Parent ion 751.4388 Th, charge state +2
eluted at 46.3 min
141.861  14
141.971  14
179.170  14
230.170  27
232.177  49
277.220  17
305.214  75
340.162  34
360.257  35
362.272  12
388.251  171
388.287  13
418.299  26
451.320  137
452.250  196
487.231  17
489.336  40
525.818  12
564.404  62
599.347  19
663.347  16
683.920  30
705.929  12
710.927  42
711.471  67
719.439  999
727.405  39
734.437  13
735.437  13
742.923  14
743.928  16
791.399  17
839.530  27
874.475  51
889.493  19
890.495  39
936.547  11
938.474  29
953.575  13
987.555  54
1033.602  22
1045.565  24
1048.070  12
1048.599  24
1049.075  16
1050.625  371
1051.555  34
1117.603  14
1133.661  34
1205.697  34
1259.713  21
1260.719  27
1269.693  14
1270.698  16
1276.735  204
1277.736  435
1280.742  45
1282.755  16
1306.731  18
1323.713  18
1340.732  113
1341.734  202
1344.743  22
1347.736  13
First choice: [TMTpro]-M[Oxidation]PNQFLK[TMTpro]
Match probability: 99%
Elemental formula: C56[13C]14H114N12[15N]4O17S | Precursor error: +0.7 ppm | Matched intensity: 54% | Bonds covered: 6 of 6 | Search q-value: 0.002 | Protein: Ryanodine receptor 2 (Ryr2, E9Q401) | Precursor neutral mass: 1500.863 Da
Fragment annotation:
- y1, 451.32
- y2, 564.40
- y3, 711.47
- y4, 839.53
- y5, 953.58
- y6, 1050.63
- y6++, 525.82
- b1, 452.25
- b3, 663.35
- b4, 791.40
- b5, 938.47
- b6, 1051.56
- y5-NH3, 936.55
- y6-NH3, 1033.60
- b3-CH4SO, 599.35
- b4-CH4SO, 727.41
- b5-CH4SO, 874.48
- b6-CH4SO, 987.56
- precursor-CH4SO++, 719.44
- precursor-NH3++, 742.92
- internal-PNQ, 340.16
- internal-PNQF, 487.23
- cleaved tag, 305.21

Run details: The origin of the sample is Mus musculus. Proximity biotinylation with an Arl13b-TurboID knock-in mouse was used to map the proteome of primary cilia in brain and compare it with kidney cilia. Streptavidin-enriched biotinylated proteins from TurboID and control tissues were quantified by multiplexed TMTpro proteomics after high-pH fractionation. Experimental condition: extract: streptavidin-enriched biotinylated proteins; fraction: fraction 9. Cleavage enzyme: trypsin. MS2 fragmentation method: HCD.